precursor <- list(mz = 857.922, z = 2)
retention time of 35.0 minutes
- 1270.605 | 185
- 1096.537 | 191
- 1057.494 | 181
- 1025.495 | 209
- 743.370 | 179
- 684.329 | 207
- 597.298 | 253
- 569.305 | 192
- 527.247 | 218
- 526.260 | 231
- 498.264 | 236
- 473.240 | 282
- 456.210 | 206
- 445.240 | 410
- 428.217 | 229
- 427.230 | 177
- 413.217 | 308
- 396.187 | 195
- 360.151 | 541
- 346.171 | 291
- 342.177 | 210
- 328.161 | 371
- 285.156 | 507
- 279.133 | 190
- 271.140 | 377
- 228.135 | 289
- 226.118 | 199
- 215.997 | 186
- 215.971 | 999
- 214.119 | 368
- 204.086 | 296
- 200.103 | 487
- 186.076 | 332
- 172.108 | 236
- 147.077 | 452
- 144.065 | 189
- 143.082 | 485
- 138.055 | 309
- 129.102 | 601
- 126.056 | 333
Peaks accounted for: y2 +AG (147.077); y4 +QA (346.171); y5 +V (445.240); b4 (360.151); b5 +I (473.240); b8 +AAQ (743.370); b11 +EQG (1057.494); b14 +VGG (1270.605); y3-H2O (200.103); y4-H2O (328.161); y5-NH3 (428.217); b5-NH3 (456.210); b6-H2O (526.260); b6-NH3 (527.247); b7-H2O (597.298); internal-GVG (214.119); internal-AAQ (271.140); internal-NGI (285.156); internal-QGVG (342.177)
Assignment: TSNGIAAQEQGVGGVQAAG
Match probability: 90%
PTMs: none | Theoretical neutral mass: 1713.8282 Da | Backbone bonds with an ion: 7 of 18 | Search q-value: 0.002 | Order not shown by the fragments: T1-G4, A6-Q8, E9-G11, V12-G14, Q16-A17, A18-G19

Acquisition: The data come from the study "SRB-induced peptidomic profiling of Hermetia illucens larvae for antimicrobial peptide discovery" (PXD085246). Species: Hermetia illucens. Sample details: material: whole larvae; time: fifth-instar larvae, 24 h after challenge; treatment: untreated control; extract: 8 M urea lysate, ultrafiltration filtrate (peptides). No protease step here; the peptides were measured undigested. Acquisition: HCD on Q Exactive HF-X.